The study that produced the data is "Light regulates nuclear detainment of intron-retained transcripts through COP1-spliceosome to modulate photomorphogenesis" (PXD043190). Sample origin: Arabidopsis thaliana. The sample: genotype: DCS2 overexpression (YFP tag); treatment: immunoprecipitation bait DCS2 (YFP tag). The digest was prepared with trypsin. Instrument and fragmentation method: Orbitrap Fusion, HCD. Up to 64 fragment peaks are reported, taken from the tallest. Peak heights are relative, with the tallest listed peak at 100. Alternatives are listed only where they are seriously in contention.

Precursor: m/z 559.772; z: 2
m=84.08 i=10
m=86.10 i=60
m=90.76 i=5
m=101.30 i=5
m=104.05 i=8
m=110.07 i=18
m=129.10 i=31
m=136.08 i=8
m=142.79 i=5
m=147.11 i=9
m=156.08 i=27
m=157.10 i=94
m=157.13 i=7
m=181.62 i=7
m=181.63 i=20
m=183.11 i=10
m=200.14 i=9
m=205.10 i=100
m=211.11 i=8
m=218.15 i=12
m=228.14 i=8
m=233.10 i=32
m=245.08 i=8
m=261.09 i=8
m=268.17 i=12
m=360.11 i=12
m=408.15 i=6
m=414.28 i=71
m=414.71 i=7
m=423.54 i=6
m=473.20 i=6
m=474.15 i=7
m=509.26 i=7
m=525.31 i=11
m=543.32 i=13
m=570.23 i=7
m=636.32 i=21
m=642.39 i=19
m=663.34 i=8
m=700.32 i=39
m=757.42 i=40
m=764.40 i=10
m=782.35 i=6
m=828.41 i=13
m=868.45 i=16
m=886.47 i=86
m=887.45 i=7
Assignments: 84.08 Imm-K-NH3, 104.05 Imm-M, 129.10 y(1)-H2O, 147.11 y(1), 200.14 y(2)-H2O, 205.10 a(2), 218.15 y(2), 233.10 b(2), 261.09 int(ME), 268.17 int(PVA), 414.28 y(4), 473.20 int(EDVE), 509.26 y(9)²⁺, 525.31 y(5)-H2O, 543.32 y(5), 642.39 y(6), 757.42 y(7), 868.45 y(8)-H2O, 886.47 y(8)
Matches:
- TMEDVEPVAK (very high, 99%)
Explained intensity: 53%
Backbone bonds with an ion: 8 of 9
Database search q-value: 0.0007
Precursor neutral mass: 1117.529 Da
Residues the ladder does not order: P7-V8